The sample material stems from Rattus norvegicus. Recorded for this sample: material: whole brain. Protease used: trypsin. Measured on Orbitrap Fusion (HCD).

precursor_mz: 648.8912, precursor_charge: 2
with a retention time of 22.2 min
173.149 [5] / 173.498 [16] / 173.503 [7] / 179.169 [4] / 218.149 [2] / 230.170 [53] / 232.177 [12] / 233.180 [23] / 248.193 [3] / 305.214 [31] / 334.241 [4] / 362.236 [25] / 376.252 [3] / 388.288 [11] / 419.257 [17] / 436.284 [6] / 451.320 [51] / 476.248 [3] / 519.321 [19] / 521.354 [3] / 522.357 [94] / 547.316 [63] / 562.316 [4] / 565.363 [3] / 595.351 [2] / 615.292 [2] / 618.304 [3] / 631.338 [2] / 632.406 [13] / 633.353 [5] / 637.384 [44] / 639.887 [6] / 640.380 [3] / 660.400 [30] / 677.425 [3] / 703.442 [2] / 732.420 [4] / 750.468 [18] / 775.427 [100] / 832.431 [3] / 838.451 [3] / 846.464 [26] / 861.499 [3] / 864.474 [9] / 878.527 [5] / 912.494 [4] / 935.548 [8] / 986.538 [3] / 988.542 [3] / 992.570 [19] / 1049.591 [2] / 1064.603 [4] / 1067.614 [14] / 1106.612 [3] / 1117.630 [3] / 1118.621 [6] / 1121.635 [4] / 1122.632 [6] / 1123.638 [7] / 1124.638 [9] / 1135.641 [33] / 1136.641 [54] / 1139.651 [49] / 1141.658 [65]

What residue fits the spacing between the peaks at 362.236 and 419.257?
They sit 57.021 apart, and that matches glycine (G) (residue mass 57.021).

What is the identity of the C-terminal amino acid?
K (lysine).

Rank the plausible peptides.
(tmtpro)-GGQIDAK(tmtpro) (almost certain)

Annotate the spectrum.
{"305.214": "tag ion", "334.241": "a1", "362.236": "b1", "419.257": "b2", "451.320": "y1", "519.321": "a3", "522.357": "y2", "547.316": "b3", "632.406": "a4", "637.384": "y3", "639.887": "precursor-H2O++", "640.380": "precursor-NH3++", "660.400": "b4", "750.468": "y4", "775.427": "b5", "846.464": "b6", "861.499": "y5-NH3", "878.527": "y5", "935.548": "y6"}

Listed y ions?
y1, y2, y3, y4, y5 and y6.